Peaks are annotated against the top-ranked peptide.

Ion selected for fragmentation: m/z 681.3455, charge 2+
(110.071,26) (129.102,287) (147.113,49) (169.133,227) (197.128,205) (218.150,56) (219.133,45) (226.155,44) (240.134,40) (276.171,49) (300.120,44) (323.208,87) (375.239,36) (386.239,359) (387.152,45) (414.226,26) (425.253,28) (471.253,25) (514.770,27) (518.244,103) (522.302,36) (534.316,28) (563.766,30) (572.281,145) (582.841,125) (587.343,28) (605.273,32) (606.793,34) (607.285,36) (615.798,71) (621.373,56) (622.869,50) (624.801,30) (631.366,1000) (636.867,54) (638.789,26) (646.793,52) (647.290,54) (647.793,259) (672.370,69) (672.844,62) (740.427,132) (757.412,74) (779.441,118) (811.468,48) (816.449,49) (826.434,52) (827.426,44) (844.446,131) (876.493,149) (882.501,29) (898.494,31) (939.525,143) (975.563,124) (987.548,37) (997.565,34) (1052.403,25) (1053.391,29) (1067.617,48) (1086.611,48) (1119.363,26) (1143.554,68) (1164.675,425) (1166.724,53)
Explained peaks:
- 572.281: b10^2
- 844.446: b7
- 518.244: y5
- 757.412: b6
- 615.798: b11^2
- 1143.554: b10
- 826.434: b7-18
- 816.449: a7
- 219.133: y2
- 607.285: b11-17^2
- 606.793: b11-18^2
- 605.273: y6
- 563.766: b10-17^2
- 514.770: b9^2
- 471.253: b8^2
Peptide call: KRLNMNSPSDSI, probability 99%
Calculated monoisotopic mass: 1360.6769 Da
Error: -0.3 ppm
Intensity explained: 15%
Bond coverage: 6 of 11
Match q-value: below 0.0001
Measured neutral mass: 1360.676 Da

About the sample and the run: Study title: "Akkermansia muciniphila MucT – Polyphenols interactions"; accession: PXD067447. In terms of species, the sample is from Akkermansia muciniphila ATCC BAA-835. The sample: strain: MucT (ATCC BAA-835); material: cells; medium: basal medium; treatment: vehicle control; time: 21 h. Protease: trypsin. Precursors were fragmented using HCD; instrument: Orbitrap Exploris 480.